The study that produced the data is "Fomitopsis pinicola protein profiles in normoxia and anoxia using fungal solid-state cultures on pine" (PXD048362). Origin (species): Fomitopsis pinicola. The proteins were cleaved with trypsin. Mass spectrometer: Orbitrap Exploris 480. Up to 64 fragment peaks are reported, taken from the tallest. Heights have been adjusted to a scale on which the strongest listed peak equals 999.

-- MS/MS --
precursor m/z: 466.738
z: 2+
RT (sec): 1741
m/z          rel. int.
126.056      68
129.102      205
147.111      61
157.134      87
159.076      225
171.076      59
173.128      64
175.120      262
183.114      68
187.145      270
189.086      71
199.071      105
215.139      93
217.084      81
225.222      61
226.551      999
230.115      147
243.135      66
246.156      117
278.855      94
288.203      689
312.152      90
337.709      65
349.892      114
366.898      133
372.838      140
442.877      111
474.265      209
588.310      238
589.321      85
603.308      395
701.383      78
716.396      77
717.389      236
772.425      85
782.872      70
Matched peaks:
175.120,y1
288.203,y2
474.265,y4
603.308,y5
716.396,y6
217.084,b2
199.071,b2-H2O
312.152,b3-H2O
189.086,a2
Peptide matches:
- ESIEADIR [0.98]
Elemental formula: C38H65N11O16
Calculated mass: 931.4611 Da
Matched intensity: 33%
Measured neutral mass: 931.461 Da